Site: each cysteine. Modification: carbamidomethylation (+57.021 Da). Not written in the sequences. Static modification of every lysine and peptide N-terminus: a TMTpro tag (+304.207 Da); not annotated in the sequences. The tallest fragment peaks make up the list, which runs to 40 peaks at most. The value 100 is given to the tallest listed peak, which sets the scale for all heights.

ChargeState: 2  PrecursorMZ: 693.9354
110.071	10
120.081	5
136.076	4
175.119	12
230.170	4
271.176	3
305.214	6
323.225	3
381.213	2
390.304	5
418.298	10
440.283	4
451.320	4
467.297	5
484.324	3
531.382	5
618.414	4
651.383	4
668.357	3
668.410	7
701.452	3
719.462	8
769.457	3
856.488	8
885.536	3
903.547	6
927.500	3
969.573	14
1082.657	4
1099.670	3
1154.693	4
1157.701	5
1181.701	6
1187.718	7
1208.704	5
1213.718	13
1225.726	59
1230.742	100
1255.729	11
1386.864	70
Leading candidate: LLSTPSPVIR
Conf.: very strong, 99%
Other contenders: none
Share of listed intensity explained: 42%
Bonds covered: 7 of 9
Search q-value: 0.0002
Measured neutral mass: 1385.856 Da
Annotation:
* 1386.864 = precursor
* 969.573 = y9
* 175.119 = y1
* 418.298 = b1
* 856.488 = y8
* 719.462 = b4
* 668.410 = y6
* 903.547 = b6
* 305.214 = tag ion
* 531.382 = b2
* 390.304 = a1
* 467.297 = y4-NH3
* 651.383 = y6-NH3
* 618.414 = b3
* 769.457 = y7
* 701.452 = b4-H2O
* 271.176 = y2-NH3
* 885.536 = b6-H2O
* 484.324 = y4
* 1099.670 = b8
* 381.213 = internal-PSPV

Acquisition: The specimen is from Rattus norvegicus. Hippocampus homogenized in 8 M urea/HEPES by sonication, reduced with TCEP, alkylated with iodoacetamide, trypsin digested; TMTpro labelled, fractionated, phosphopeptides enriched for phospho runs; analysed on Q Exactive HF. The sample: material: hippocampus; time: young adult (8 weeks old at start); tmt mix: ethanol gavage and water gavage rats; fraction: 17. Digestion was done with trypsin. The spectra were recorded on Q Exactive HF.